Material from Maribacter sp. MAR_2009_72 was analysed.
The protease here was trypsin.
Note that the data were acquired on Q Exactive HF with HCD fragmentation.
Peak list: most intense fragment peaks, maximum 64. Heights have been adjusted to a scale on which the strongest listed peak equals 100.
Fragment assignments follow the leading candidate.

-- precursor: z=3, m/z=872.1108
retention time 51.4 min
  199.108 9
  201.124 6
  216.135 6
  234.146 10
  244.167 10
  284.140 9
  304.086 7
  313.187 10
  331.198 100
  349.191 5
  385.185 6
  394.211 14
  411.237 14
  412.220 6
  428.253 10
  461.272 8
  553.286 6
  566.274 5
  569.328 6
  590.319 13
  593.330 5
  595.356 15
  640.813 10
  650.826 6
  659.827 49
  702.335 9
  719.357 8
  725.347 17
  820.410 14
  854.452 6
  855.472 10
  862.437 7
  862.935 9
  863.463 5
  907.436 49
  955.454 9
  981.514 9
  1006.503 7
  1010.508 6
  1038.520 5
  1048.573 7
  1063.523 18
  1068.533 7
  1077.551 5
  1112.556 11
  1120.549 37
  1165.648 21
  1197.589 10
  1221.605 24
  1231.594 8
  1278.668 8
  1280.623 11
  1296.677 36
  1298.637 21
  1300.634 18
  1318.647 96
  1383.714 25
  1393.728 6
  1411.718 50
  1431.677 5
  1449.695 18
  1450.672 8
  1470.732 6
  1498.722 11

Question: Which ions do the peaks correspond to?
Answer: 199.108 (PT internal), 284.140 (PW internal), 385.185 (PWT internal), 411.237 (KGPQ internal), 412.220 (PTGGV internal), 461.272 (y4), 590.319 (y5), 595.356 (b6), 650.826 (y13-H2O^2+), 659.827 (y13^2+), 702.335 (y6-NH3), 719.357 (y6), 725.347 (y14^2+), 820.410 (y7), 854.452 (b17^2+), 907.436 (y8), 1006.503 (y9), 1048.573 (b10-H2O), 1063.523 (y10), 1068.533 (b21-H2O^2+), 1120.549 (y11), 1165.648 (b11), 1221.605 (y12), 1278.668 (b12-H2O), 1296.677 (b12), 1300.634 (y13-H2O), 1318.647 (y13), 1393.728 (b13), 1431.677 (y14-H2O), 1449.695 (y14)

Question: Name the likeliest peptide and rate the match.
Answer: AIKGPQPWTSVMPTGGVSTEESNLK (prob. 99%)

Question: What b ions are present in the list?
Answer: b6, b11, b12, b13 and b17.